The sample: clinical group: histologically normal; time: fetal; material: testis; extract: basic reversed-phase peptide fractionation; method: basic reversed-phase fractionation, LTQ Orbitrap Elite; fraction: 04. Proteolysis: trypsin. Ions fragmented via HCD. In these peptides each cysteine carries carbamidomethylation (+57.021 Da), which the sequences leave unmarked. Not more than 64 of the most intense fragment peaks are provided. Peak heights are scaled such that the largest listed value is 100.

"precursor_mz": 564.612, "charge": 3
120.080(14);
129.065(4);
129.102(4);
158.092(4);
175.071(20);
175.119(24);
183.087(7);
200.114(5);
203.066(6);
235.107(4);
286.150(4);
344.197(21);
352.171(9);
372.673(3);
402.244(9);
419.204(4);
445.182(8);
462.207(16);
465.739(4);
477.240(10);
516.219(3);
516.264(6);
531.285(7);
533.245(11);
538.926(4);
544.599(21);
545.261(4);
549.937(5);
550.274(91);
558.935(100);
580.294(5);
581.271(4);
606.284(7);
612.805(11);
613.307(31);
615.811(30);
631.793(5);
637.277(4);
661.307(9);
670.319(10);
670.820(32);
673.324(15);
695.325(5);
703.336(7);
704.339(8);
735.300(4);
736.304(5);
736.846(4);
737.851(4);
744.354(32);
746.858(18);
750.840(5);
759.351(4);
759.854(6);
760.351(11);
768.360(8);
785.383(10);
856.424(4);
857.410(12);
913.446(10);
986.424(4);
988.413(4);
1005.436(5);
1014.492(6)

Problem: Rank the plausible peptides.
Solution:
  [Carbamyl]-RFDAQTGADREVQR [almost certain]

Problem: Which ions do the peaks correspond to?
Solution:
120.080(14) imm(F);
129.065(4) GA internal;
129.102(4) unassigned;
158.092(4) y1-NH3;
175.071(20) unassigned;
175.119(24) y1;
183.087(7) unassigned;
200.114(5) b1;
203.066(6) unassigned;
235.107(4) unassigned;
286.150(4) y2-NH3;
344.197(21) y5++;
352.171(9) unassigned;
372.673(3) b6-H2O++;
402.244(9) y3;
419.204(4) unassigned;
445.182(8) b3-NH3;
462.207(16) b3;
465.739(4) y8++;
477.240(10) unassigned;
516.219(3) b4-NH3;
516.264(6) y9++;
531.285(7) y4;
533.245(11) b4;
538.926(4) unassigned;
544.599(21) unassigned;
545.261(4) unassigned;
549.937(5) unassigned;
550.274(91) unassigned;
558.935(100) parent-NH3+++;
580.294(5) y10++;
581.271(4) b10++;
606.284(7) unassigned;
612.805(11) unassigned;
613.307(31) unassigned;
615.811(30) y11++;
631.793(5) unassigned;
637.277(4) b11-NH3++;
661.307(9) b5;
670.319(10) unassigned;
670.820(32) unassigned;
673.324(15) y12++;
695.325(5) b12++;
703.336(7) unassigned;
704.339(8) unassigned;
735.300(4) unassigned;
736.304(5) unassigned;
736.846(4) unassigned;
737.851(4) y13-H2O++;
744.354(32) unassigned;
746.858(18) y13++;
750.840(5) b13-NH3++;
759.351(4) b13++;
759.854(6) b13++ 13C;
760.351(11) unassigned;
768.360(8) unassigned;
785.383(10) y6-NH3;
856.424(4) y7-NH3;
857.410(12) unassigned;
913.446(10) y8-NH3;
986.424(4) unassigned;
988.413(4) b9-NH3;
1005.436(5) b9;
1014.492(6) y9-NH3
Further peaks fit a co-eluting peptide: DSFDGRGPPGPESQSR/3 at m/z 563.59, with b2 203.066, y4 477.240, y5 606.284, y6 703.336, b7 735.300, y7 760.351, y8 857.410, b10 986.424